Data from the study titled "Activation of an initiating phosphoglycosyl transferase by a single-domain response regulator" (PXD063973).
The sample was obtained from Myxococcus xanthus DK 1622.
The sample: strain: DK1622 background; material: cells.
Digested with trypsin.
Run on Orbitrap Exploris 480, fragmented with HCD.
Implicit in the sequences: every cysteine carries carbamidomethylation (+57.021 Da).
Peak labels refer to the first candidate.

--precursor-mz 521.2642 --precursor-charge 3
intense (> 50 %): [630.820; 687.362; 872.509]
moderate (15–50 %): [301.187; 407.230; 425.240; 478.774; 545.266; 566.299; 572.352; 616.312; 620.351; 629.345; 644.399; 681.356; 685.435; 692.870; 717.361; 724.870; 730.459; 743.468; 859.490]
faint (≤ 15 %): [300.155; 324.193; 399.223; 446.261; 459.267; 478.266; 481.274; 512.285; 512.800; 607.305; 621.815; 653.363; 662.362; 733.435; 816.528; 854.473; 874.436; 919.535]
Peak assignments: y5 (662.36), y7 (874.44), y9^2+ (566.30), y10^2+ (630.82), y11^2+ (687.36), y10-H2O^2+ (621.82)
Assignment: GMLETRPDWTISR - 90%
Modified residues: none
Chemical formula: C67H108N20O21S
Share of listed intensity explained: 27%
Backbone bonds with an ion: 5 of 12
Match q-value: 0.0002
Protein: Isoleucine--tRNA ligase (ileS, Q1DFE1)
Taxon: Myxococcus xanthus
Stretches of unproven order: G1-M2, T5-R6, P7-D8, W9-R13
Further peaks fit a co-eluting peptide: AVEVVVGELK, charge 2, m/z 521.81; its peaks: b3 (300.16), b4 (399.22), y4 (446.26), y6 (644.40), y7 (743.47), y8 (872.51)